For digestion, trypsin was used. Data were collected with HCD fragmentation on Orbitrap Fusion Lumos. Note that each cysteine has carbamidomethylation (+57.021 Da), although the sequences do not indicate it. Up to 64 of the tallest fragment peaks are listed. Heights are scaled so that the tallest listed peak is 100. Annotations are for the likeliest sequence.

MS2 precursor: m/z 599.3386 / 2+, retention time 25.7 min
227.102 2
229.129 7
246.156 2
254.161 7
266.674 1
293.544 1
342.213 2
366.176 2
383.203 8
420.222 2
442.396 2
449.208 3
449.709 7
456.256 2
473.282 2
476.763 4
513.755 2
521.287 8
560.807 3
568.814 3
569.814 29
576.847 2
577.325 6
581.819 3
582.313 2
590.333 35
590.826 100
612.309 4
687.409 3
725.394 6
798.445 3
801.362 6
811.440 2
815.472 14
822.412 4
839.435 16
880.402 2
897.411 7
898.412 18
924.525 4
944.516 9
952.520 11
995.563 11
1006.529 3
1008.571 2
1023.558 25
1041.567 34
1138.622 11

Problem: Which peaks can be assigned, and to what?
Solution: 246.156 [y2 +AR], 473.282 [y4 +NL], 687.409 [y6 +TL], 815.472 [y7 +Q], 944.516 [y8 +E], 1041.567 [y9 +P], 521.287 [y9^2], 254.161 [b2 +RP], 383.203 [b3 +E], 612.309 [b5 +QT], 725.394 [b6 +L], 839.435 [b7 +N], 420.222 [b7^2], 952.520 [b8 +L], 476.763 [b8^2], 1023.558 [b9 +A], 229.129 [y2-NH3], 342.213 [y3-NH3], 456.256 [y4-NH3], 798.445 [y7-NH3], 366.176 [b3-NH3], 822.412 [b7-NH3], 1006.529 [b9-NH3], 811.440 [a7], 924.525 [a8], 995.563 [a9], 590.333 [precursor-H2O^2], 590.826 [precursor-NH3^2], 227.102 [internal PE]

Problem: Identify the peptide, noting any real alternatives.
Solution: RPEQTLNLAR, confident, 99%

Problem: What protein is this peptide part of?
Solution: Uncharacterized protein (CTHT_0022800, G0S4H1, Chaetomium thermophilum), residues 354 to 363.